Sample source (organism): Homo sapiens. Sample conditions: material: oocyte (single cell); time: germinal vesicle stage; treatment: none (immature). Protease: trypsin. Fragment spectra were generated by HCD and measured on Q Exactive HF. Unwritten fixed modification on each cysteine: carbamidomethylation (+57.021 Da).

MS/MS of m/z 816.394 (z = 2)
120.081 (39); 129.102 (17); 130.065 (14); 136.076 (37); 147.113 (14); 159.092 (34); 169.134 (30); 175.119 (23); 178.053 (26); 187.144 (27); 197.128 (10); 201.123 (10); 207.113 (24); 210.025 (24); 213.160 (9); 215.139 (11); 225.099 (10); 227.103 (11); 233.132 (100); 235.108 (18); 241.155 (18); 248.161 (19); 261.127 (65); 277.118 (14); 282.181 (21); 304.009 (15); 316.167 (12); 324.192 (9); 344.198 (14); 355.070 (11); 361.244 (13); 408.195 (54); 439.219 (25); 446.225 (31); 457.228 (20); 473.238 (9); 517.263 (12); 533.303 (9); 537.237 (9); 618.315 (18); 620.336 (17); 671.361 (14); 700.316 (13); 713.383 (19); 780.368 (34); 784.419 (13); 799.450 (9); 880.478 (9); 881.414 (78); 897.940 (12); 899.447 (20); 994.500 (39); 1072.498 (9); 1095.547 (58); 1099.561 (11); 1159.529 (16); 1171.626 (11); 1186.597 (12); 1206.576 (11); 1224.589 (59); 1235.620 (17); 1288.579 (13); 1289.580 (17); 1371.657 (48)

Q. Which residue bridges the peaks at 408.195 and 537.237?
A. It works out to 129.042, which fits glutamate (E) (residue mass 129.043).

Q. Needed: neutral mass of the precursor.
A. 1630.773 Da; that is (m/z − 1.00728) times 2.

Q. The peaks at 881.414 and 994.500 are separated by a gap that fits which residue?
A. The residue mass of leucine or isoleucine (L/I) is 113.084, which matches the gap of 113.086.

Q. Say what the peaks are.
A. a2 233.132 | y8 881.414 | b2 261.127 | y11 1224.589 | y10 1095.547 | b3 408.195 | y12 1371.657 | y9 994.500 | imm(F) 120.081 | y7 780.368 | internal TL-CO 187.144 | y1 175.119 | y6 620.336 | b3-CH4SO 344.198 | internal FE 277.118 | internal TL 215.139 | y11-H2O 1206.576 | b2-CH4SO 197.128 | b4-CH4SO 473.238 | y5 533.303 | b4 537.237

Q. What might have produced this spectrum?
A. M(+15.99)LFETLTCSSGTLR (near certain, 99%)
Probably co-isolated: LSVFSTVDAPVAPSDK (2+, m/z 816.93): y1 147.113 | b2 201.123 | y4 446.225 | y5 517.263 | y7 713.383 | y8 784.419 | y9 899.447 | y11 1099.561 | y12 1186.597